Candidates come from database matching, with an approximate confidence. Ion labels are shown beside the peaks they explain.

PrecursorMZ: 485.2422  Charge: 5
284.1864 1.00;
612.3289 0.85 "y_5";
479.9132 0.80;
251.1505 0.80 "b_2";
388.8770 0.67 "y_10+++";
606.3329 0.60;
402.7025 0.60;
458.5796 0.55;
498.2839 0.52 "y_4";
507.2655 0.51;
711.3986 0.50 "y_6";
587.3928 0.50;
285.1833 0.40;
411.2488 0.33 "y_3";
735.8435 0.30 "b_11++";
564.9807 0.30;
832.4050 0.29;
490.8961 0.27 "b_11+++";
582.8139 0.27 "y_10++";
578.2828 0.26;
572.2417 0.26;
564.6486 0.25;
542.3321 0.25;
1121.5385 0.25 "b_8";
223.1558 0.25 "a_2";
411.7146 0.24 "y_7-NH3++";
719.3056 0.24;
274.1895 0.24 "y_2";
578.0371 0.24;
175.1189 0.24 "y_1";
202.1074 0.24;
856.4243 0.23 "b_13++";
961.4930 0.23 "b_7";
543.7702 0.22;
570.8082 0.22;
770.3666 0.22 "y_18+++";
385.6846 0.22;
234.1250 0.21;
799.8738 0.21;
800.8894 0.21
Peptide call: LHLHEW[Dioxidation]IC[Carbamidomethyl]HPDLQVNSHVR
Estimated confidence: 80%
Could also be: something unlisted (20%)
Neutral mass: 2421.175 Da

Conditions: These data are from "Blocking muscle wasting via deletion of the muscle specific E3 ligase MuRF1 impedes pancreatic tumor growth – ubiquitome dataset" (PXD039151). The sample analysed here came from Mus musculus. Tibialis anterior muscles pooled per group (3-6 mice), proteins extracted and trypsin digested, diGly (K-ε-GG) peptides enriched with the PTMScan Ubiquitin Remnant Motif kit, LC-MS/MS on Orbitrap Fusion Lumos. Enzyme used for proteolysis: trypsin. Instrument: Orbitrap Fusion Lumos (fragmentation by HCD).